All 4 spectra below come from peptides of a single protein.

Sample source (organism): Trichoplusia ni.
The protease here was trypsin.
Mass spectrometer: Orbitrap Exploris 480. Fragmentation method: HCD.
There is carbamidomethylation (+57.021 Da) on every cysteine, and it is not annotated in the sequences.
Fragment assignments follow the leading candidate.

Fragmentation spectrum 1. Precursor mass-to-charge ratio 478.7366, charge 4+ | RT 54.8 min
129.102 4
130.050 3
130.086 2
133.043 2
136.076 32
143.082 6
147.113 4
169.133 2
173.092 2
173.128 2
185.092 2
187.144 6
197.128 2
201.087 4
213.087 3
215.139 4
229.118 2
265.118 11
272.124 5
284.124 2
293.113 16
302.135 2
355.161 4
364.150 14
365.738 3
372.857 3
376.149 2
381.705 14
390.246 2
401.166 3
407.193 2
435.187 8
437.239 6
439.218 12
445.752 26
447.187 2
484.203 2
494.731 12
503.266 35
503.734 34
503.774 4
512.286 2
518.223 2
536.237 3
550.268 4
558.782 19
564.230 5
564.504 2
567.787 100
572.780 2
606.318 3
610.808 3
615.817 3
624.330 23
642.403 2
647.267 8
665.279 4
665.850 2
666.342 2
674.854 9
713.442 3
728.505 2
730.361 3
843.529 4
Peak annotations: 147.113 is y1, 390.246 is y3, 365.738 is y6^2+, 445.752 is y7^2+, 503.266 is y8^2+, 567.787 is y9^2+, 624.330 is y10^2+, 674.854 is y11^2+, 293.113 is b2, 364.150 is b3, 435.187 is b4, 564.230 is b5, 665.279 is b6, 129.102 is y1-H2O, 130.086 is y1-NH3, 642.403 is y5-NH3, 713.442 is y6-NH3, 437.239 is y7-NH3^2+, 558.782 is y9-H2O^2+, 615.817 is y10-NH3^2+, 665.850 is y11-H2O^2+, 666.342 is y11-NH3^2+, 647.267 is b6-H2O, 265.118 is a2, 407.193 is a4, 536.237 is a5, 143.082 is int. AA, 173.092 is int. EA-CO, 187.144 is int. TL-CO, 197.128 is int. TL-H2O, 201.087 is int. EA, 215.139 is int. TL, 272.124 is int. EAA, 284.124 is int. AET-H2O, 302.135 is int. AET, 401.166 is int. EAAE, 133.043 is immonium C(cam), 136.076 is immonium Y
Best match: YEAAETLEDCALRSRK, 0.99

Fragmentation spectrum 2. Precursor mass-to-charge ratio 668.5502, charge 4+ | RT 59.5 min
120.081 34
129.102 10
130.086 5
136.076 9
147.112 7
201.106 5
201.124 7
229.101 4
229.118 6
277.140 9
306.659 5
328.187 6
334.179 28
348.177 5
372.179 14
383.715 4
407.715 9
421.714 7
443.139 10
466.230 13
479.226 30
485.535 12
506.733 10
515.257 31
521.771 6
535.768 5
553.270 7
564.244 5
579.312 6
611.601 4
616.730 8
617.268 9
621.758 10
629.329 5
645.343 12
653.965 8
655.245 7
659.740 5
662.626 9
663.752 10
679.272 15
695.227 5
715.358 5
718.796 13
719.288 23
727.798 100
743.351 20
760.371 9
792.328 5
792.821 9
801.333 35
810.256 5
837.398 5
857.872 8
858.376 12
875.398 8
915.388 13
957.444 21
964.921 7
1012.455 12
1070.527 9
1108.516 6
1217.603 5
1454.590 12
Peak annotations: 147.112 is y1, 645.343 is y5, 760.371 is y6, 875.398 is y7, 1012.455 is y8, 506.733 is y8^2+, 564.244 is y9^2+, 621.758 is y10^2+, 679.272 is y11^2+, 1454.590 is y12, 727.798 is y12^2+, 485.535 is y12^3+, 801.333 is y13^2+, 857.872 is y14^2+, 915.388 is y15^2+, 964.921 is y16^2+, 515.257 is b4, 306.659 is b5^2+, 743.351 is b6, 372.179 is b6^2+, 421.714 is b7^2+, 957.444 is b8, 479.226 is b8^2+, 1070.527 is b9, 535.768 is b9^2+, 1217.603 is b10, 129.102 is y1-H2O, 130.086 is y1-NH3, 858.376 is y7-NH3, 718.796 is y12-H2O^2+, 719.288 is y12-NH3^2+, 792.328 is y13-H2O^2+, 792.821 is y13-NH3^2+, 715.358 is a6, 201.106 is int. PM-CO, 201.124 is int. DL-CO, 229.101 is int. PM, 229.118 is int. DL, 328.187 is int. VDL, 443.139 is int. PDDD, 695.227 is int. PDDDHD, 120.081 is immonium F
Best match: KRDDPMVDLFPDDDHDDNRNNK, 0.99

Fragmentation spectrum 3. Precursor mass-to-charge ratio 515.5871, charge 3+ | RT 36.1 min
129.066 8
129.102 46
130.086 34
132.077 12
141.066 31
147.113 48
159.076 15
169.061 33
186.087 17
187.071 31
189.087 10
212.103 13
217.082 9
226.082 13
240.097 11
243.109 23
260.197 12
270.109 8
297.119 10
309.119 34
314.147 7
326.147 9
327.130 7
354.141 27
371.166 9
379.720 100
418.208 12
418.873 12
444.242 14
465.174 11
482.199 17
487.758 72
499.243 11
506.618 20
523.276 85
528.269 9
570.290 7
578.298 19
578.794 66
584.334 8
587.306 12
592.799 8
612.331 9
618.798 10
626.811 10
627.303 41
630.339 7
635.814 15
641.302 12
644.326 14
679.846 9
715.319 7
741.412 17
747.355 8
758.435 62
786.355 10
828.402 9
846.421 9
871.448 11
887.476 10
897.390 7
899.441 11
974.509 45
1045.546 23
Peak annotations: 147.113 is y1, 260.197 is y2, 758.435 is y6, 379.720 is y6^2+, 887.476 is y7, 444.242 is y7^2+, 974.509 is y8, 487.758 is y8^2+, 1045.546 is y9, 523.276 is y9^2+, 587.306 is y10^2+, 644.326 is y11^2+, 679.846 is y12^2+, 187.071 is b2, 129.102 is y1-H2O, 130.086 is y1-NH3, 741.412 is y6-NH3, 578.298 is y10-H2O^2+, 578.794 is y10-NH3^2+, 635.814 is y11-NH3^2+, 169.061 is b2-H2O, 240.097 is b3-H2O, 354.141 is b4-H2O, 482.199 is b5-H2O, 159.076 is a2, 129.066 is int. GA, 186.087 is int. AN, 189.087 is int. SE-CO, 217.082 is int. SE, 243.109 is int. NQ, 314.147 is int. ANQ, 371.166 is int. GANQ, 499.243 is int. PRMN, 612.331 is int. PRMNL
Best match: EGANQASEPRMNLK, 0.99

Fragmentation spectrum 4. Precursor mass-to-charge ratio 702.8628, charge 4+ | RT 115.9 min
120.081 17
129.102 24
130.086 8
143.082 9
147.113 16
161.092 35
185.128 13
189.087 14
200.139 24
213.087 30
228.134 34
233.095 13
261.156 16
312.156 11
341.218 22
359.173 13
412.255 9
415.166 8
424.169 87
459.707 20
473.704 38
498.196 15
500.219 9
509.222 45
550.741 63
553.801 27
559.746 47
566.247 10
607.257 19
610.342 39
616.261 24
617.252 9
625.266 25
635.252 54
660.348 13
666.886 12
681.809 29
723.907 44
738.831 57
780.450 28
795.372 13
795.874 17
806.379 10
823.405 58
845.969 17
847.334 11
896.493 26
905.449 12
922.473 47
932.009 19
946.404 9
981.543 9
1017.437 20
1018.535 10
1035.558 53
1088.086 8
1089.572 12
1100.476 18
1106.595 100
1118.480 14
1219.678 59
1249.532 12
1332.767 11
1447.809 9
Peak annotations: 147.113 is y1, 261.156 is y2, 660.348 is y5, 823.405 is y6, 922.473 is y7, 1035.558 is y8, 1106.595 is y9, 553.801 is y9^2+, 1219.678 is y10, 610.342 is y10^2+, 1332.767 is y11, 666.886 is y11^2+, 723.907 is y12^2+, 780.450 is y13^2+, 845.969 is y14^2+, 896.493 is y15^2+, 932.009 is y16^2+, 981.543 is y17^2+, 189.087 is b2, 498.196 is b5, 635.252 is b6, 847.334 is b8, 424.169 is b8^2+, 946.404 is b9, 473.704 is b9^2+, 1017.437 is b10, 509.222 is b10^2+, 1118.480 is b11, 559.746 is b11^2+, 1249.532 is b12, 625.266 is b12^2+, 681.809 is b13^2+, 738.831 is b14^2+, 795.372 is b15^2+, 129.102 is y1-H2O, 130.086 is y1-NH3, 806.379 is y6-NH3, 905.449 is y7-NH3, 1018.535 is y8-NH3, 1089.572 is y9-NH3, 415.166 is b8-H2O^2+, 500.219 is b10-H2O^2+, 1100.476 is b11-H2O, 550.741 is b11-H2O^2+, 616.261 is b12-H2O^2+, 161.092 is a2, 607.257 is a6, 185.128 is int. LA, 200.139 is int. LN-CO, 213.087 is int. PD, 228.134 is int. LN, 233.095 is int. TM, 312.156 is int. PDV, 341.218 is int. LNI, 359.173 is int. MLN, 412.255 is int. NILA, 795.874 is b15^2+ isotope
Best match: TSGHDHPDVATMLNILALVYRDQNK, 0.90

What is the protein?
Kinesin light chain (LOC113503845, A0A7E5WLX2).

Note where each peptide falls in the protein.
KRDDPMVDLFPDDDHDDNRNNK (170-191), TSGHDHPDVATMLNILALVYRDQNK (248-272), YEAAETLEDCALRSRK (485-500), EGANQASEPRMNLK (528-541).

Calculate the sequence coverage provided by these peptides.
They cover 14% of the protein, 77 of its 559 residues.